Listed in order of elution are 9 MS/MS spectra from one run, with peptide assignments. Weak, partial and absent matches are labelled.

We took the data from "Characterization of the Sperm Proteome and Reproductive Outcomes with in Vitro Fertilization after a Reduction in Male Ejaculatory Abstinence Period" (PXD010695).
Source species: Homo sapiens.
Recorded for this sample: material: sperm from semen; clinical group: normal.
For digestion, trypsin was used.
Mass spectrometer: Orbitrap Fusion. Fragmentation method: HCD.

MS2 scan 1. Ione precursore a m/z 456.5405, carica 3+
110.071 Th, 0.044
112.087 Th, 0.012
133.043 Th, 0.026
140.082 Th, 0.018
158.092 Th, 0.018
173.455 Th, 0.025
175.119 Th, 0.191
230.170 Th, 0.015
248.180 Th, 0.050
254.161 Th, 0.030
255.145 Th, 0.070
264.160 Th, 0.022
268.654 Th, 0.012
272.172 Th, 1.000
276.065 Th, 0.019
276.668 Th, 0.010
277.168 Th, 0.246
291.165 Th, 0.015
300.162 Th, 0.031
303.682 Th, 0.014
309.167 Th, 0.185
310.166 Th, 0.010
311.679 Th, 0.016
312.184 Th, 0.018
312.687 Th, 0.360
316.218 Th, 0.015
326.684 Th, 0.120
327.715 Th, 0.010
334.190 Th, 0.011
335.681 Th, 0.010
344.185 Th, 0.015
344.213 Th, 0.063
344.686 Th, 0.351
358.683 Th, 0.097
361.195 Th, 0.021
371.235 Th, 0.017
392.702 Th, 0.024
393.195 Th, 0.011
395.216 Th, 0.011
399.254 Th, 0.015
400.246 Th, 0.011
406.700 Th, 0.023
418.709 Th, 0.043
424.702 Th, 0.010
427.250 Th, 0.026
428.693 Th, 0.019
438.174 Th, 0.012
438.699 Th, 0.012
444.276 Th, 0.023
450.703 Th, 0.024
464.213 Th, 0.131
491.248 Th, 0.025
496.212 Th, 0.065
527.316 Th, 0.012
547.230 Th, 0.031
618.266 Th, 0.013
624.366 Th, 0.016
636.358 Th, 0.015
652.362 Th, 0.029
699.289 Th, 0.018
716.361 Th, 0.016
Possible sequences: no reliable match

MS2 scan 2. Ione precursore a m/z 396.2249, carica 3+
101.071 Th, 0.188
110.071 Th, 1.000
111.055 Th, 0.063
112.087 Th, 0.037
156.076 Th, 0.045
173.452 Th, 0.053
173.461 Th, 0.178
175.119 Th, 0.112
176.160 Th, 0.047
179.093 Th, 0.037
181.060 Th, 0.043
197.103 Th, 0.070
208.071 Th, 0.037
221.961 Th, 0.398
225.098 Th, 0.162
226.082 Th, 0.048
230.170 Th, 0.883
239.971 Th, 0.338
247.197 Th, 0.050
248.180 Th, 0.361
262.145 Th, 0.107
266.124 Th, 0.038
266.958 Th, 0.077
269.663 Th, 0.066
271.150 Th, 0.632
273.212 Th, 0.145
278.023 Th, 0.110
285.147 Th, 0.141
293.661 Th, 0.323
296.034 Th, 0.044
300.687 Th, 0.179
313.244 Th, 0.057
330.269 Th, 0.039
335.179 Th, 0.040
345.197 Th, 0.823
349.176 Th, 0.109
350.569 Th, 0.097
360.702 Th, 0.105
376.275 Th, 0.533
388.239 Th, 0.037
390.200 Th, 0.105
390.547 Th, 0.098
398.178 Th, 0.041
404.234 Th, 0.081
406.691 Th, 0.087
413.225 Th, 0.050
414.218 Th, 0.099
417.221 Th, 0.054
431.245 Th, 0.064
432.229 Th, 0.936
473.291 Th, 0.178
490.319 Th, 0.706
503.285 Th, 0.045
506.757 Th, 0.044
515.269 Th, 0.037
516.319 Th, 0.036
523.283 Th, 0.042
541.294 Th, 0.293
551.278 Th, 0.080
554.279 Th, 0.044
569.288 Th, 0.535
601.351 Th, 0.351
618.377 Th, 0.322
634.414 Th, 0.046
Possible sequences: not identified

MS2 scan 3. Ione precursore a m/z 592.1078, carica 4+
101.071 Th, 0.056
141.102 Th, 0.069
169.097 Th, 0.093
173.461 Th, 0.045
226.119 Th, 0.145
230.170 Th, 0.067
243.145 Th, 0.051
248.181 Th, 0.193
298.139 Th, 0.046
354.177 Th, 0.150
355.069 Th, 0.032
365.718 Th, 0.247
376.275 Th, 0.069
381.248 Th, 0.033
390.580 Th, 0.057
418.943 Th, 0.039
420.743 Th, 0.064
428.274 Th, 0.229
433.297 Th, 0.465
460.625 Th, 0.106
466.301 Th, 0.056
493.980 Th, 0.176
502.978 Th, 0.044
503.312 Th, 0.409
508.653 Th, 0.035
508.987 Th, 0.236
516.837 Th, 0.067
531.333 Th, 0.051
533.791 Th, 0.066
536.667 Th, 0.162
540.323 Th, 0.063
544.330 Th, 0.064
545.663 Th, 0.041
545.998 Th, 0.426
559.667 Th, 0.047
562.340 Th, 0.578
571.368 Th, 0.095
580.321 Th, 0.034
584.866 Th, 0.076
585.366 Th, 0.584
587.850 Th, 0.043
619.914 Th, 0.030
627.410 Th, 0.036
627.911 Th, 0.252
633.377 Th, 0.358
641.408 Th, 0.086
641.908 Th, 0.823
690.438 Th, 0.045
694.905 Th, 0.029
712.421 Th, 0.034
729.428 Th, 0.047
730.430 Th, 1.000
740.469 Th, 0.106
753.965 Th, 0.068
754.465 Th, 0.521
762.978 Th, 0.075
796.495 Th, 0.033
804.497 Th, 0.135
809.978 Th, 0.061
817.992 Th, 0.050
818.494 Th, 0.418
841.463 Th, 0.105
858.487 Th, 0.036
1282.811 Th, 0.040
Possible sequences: no reliable match

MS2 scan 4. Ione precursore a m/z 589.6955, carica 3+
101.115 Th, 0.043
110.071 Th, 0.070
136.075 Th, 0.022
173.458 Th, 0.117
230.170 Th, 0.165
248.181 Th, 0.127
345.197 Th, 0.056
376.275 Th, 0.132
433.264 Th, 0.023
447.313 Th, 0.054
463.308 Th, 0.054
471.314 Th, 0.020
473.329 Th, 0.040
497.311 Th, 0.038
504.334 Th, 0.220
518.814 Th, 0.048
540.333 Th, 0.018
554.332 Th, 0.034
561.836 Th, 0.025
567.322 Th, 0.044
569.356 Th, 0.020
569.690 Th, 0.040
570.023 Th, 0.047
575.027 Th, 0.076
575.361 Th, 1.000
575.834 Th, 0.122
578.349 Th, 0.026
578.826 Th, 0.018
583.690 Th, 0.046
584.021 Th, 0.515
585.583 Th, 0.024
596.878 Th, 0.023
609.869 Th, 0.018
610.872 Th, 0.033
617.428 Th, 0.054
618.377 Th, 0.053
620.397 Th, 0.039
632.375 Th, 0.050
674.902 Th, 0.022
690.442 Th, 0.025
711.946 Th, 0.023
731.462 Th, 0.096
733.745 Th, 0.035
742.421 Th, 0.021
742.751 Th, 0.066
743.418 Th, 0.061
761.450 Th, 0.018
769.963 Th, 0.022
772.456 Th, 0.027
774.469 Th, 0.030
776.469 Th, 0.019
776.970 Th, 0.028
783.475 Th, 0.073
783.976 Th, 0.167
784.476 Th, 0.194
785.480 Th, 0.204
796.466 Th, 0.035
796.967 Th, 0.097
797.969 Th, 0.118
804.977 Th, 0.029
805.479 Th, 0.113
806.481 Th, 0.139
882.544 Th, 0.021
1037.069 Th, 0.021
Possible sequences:
#1 (tmt)-K(tmt)DYELRQK(tmt) (confidence 35%)
#2 (tmt)-DK(tmt)YELRQK(tmt) (confidence 5%)
Peak annotations (top candidate): 136.075 -> immonium Y; 230.170 -> intact tag; 376.275 -> y1; 433.264 -> b3++; 504.334 -> y2; 554.332 -> b5++; 583.690 -> parent-H2O+++; 584.021 -> parent-NH3+++; 632.375 -> b6++

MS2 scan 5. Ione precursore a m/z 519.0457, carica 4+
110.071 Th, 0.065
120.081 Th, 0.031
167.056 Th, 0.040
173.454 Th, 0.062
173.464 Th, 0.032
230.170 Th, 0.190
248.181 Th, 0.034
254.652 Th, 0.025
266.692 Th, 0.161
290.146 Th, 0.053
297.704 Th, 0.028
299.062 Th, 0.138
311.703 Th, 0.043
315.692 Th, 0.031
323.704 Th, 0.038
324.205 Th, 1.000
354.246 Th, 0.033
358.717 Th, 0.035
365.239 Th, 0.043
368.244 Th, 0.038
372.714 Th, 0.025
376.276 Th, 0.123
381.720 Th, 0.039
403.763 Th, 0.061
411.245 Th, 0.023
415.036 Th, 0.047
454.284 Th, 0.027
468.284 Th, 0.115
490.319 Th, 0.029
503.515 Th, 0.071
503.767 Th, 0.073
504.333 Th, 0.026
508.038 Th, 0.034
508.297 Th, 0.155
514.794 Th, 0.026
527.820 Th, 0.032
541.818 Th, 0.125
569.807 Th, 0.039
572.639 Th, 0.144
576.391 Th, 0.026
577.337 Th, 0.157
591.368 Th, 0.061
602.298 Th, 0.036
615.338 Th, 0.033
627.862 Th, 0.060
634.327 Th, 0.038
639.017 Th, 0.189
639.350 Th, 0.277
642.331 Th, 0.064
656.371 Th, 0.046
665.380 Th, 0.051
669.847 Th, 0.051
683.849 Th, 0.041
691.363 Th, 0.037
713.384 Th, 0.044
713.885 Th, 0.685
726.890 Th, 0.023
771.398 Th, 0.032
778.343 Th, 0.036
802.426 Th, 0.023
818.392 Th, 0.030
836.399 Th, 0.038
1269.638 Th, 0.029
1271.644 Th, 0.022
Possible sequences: unidentified

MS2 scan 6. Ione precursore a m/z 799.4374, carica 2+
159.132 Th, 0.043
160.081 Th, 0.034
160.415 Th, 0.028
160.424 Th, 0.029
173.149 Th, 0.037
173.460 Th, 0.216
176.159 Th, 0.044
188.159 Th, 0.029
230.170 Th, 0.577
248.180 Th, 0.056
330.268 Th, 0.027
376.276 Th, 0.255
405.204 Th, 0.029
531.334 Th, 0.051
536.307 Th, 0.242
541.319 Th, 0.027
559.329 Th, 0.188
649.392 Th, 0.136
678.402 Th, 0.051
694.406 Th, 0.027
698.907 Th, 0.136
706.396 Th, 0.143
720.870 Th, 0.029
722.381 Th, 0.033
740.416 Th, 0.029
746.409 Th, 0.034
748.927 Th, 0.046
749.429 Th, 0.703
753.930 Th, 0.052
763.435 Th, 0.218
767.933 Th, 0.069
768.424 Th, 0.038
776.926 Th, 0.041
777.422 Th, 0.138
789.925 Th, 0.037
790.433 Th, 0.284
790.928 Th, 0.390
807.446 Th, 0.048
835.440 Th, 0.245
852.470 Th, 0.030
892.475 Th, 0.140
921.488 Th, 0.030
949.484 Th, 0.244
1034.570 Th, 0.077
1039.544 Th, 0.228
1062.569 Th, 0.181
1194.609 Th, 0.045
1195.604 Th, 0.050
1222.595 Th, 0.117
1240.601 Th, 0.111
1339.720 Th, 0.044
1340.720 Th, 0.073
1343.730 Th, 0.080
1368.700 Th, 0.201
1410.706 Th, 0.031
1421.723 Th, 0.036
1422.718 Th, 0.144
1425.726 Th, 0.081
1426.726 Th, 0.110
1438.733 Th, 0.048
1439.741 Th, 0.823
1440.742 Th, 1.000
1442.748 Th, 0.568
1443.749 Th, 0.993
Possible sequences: no peptide assigned

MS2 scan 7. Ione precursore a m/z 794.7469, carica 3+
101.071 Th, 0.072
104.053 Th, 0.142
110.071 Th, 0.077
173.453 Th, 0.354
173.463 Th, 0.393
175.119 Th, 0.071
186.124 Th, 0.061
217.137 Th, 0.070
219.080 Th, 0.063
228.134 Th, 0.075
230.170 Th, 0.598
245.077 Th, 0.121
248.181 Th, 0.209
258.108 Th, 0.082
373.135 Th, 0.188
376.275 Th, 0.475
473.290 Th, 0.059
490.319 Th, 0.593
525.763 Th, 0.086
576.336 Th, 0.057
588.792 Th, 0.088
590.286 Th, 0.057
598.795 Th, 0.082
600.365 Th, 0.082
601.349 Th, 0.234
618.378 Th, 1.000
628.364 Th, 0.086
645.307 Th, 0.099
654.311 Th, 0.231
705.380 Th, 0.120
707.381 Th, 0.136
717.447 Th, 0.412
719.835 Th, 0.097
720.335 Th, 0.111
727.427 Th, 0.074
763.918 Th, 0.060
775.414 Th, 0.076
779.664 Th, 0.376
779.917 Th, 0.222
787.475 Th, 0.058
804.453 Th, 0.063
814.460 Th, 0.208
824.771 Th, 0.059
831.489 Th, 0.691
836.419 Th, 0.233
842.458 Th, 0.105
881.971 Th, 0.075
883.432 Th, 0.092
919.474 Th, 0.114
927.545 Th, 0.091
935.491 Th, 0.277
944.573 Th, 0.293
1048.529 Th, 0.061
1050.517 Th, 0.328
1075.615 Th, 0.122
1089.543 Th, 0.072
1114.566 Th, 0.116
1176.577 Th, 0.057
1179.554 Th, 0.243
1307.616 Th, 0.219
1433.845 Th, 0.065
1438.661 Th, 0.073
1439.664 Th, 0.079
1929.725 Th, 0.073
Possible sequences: unassigned

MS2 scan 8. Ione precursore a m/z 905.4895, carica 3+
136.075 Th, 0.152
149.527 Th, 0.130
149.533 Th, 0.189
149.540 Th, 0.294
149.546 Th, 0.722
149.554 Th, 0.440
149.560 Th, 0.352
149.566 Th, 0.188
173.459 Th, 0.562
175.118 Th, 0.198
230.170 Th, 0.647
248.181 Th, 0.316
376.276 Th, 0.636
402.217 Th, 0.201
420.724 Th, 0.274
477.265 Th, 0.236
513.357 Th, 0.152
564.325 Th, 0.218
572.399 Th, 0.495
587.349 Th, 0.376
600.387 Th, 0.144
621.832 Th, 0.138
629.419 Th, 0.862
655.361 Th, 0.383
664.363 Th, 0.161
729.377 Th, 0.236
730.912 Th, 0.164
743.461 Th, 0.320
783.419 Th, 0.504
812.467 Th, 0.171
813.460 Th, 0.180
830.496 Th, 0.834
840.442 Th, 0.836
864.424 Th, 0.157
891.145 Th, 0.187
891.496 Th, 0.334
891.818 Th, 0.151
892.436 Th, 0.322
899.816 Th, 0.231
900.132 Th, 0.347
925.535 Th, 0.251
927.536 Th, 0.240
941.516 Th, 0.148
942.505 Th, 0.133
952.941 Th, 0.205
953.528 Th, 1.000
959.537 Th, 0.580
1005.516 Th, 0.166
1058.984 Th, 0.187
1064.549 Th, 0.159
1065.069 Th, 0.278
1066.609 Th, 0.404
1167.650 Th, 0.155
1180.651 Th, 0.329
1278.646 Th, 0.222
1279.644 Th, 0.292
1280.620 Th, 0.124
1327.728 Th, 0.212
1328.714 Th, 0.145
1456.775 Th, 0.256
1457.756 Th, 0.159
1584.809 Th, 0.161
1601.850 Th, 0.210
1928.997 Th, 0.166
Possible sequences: no confident match

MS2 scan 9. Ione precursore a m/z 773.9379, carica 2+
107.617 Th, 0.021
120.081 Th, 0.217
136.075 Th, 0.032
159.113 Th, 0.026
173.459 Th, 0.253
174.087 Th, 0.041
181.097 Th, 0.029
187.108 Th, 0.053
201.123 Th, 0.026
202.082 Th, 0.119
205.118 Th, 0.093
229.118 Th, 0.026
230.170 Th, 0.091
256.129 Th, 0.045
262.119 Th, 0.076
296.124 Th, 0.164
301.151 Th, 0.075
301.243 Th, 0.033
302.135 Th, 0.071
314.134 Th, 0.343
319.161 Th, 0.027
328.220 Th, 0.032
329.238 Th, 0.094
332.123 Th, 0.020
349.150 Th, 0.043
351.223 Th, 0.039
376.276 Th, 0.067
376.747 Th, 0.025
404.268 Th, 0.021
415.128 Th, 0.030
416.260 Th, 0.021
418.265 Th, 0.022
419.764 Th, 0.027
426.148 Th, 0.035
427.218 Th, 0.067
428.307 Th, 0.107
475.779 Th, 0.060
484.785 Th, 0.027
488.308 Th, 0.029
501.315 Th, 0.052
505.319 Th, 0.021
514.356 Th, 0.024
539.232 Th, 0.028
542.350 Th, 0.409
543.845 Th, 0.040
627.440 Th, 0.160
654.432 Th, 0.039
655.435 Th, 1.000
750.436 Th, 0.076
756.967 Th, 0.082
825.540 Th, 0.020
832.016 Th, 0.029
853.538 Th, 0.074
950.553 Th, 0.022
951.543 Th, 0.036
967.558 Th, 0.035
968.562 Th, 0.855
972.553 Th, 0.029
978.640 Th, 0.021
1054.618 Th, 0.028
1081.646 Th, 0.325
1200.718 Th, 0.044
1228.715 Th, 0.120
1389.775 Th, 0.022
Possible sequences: no reliable match